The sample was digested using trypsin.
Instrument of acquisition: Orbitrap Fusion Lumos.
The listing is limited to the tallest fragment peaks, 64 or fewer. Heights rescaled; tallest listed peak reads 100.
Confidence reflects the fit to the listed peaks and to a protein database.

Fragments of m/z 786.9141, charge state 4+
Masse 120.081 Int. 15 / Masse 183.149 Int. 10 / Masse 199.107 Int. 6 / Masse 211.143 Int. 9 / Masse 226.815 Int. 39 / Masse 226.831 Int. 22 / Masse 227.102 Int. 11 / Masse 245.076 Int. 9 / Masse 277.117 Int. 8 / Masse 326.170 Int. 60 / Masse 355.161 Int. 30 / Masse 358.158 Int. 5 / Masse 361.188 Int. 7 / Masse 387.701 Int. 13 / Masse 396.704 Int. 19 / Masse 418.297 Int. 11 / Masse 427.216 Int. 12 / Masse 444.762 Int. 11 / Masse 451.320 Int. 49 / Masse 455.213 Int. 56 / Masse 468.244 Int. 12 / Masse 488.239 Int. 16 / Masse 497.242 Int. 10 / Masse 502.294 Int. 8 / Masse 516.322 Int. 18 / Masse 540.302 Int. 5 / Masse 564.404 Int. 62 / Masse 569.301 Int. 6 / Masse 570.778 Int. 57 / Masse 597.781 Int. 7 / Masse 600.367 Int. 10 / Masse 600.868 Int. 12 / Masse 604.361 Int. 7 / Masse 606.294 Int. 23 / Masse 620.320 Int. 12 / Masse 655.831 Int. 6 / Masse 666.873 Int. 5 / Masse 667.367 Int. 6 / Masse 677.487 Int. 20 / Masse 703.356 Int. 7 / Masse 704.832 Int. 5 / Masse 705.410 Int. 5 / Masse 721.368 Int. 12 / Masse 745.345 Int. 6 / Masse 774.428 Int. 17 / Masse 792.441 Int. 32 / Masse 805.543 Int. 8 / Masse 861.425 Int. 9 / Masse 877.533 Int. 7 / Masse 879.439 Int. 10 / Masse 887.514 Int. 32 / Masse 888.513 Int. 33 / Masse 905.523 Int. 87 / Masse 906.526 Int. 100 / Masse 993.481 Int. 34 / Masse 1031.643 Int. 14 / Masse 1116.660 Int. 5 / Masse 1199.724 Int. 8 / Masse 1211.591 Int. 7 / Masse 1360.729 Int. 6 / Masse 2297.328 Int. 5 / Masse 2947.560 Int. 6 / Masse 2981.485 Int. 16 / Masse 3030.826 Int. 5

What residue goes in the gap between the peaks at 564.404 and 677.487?
It works out to 113.083, which fits leucine or isoleucine (L/I) (residue mass 113.084).

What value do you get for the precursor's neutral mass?
From (m/z − 1.00728) × 4 we get 3143.627 Da.

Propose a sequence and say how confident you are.
[TMTpro]-EADTASNFAVDMIFEPAPEQIIK[TMTpro] - 99%

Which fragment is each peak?
immonium F 120.081 | internal PEQ 355.161 | y1 451.320 | internal PEQI 468.244 | y6++ 516.322 | y2 564.404 | y8++ 600.367 | y8++ iso1 600.868 | b3 620.320 | y3 677.487 | b4-H2O 703.356 | b4 721.368 | y4 805.543 | b6-H2O 861.425 | b6 879.439 | b7 993.481 | y6 1031.643 | y8 1199.724 | b9 1211.591

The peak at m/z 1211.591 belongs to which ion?
m/z: 1211.591 | Ion: b9 | Description: the first 9 residues (EADTASNFA), charge 1+

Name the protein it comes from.
ATP synthase gamma chain (atpG, Q6MGM6), residues 201 to 223.

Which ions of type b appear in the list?
b3, b4, b6, b7 and b9.